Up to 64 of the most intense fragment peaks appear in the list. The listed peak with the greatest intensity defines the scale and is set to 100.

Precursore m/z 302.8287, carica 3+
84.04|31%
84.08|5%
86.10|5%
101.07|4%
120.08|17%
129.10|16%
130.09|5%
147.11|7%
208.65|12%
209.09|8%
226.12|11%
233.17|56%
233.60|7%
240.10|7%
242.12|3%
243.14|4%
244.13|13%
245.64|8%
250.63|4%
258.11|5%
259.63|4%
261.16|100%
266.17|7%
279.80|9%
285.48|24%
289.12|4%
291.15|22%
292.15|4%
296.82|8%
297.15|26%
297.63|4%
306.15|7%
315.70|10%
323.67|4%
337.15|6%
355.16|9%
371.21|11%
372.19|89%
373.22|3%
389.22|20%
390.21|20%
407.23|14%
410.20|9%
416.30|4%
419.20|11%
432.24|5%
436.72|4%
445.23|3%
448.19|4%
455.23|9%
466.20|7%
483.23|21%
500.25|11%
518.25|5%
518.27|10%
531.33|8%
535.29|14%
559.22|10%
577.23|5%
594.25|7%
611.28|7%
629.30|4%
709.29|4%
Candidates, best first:
- FLQEQNK [likely, 75%]
- FLEQQNK [long shot, 20%]
More than one sequence is compatible with the scan.
Observed mass: 905.464 Da
Marked peaks for the first candidate:
84.04  imm. E-H2O
84.08  imm. K-NH3
86.10  imm. L/I
101.07  imm. Q
120.08  imm. F
129.10  y1-H2O+
130.09  y1-NH3+
147.11  y1+
233.17  a2+
240.10  QE-H2O internal
244.13  y2-NH3+
250.63  y4-H2O++
258.11  QE internal
259.63  y4++
261.16  b2+
296.82  p-H2O+++
297.15  p-NH3+++
323.67  y5++
371.21  b3-H2O+
372.19  b3-NH3+
389.22  b3+
500.25  b4-H2O+
518.27  b4+
629.30  b5-NH3+

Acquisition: The material is from Homo sapiens. Proteins were subjected to digestion with trypsin. Instrument: TripleTOF 5600.